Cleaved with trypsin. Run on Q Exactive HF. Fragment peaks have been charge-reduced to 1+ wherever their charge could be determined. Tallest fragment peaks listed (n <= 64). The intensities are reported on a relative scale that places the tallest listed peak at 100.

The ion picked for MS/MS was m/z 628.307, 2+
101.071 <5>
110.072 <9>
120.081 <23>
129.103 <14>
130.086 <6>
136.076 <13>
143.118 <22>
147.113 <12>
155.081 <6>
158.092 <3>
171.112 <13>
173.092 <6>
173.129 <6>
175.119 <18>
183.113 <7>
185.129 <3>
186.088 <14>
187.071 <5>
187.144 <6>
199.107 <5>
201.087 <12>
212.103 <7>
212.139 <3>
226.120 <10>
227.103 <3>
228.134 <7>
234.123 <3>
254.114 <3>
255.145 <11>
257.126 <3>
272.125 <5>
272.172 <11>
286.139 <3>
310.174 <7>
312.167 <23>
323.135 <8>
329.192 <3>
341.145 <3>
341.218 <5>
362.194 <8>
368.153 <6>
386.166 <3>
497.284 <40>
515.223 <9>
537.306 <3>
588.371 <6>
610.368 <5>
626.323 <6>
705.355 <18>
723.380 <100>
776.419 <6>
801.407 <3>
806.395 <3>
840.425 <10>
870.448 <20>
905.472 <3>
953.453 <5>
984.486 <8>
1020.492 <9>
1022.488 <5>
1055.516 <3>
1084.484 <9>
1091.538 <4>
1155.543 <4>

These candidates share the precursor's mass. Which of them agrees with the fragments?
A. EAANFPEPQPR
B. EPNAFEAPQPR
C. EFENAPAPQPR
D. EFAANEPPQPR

Which one? A, EAANFPEPQPR.

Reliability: 99%
Matched peaks: 101.071 = immonium Q, 120.081 = immonium F, 158.092 = y(1)-NH3, 173.092 = a(2), 175.119 = y(1), 186.088 = internal-AN, 199.107 = internal-PE-CO, 201.087 = b(2), 226.120 = internal-PQ, 227.103 = internal-PE, 254.114 = b(3)-H2O, 255.145 = y(2)-NH3, 257.126 = internal-AAN, 272.125 = b(3), 272.172 = y(2), 362.194 = y(6)²⁺, 368.153 = b(4)-H2O, 386.166 = b(4), 497.284 = y(4), 515.223 = b(5)-H2O, 626.323 = y(5), 723.380 = y(6), 870.448 = y(7), 984.486 = y(8)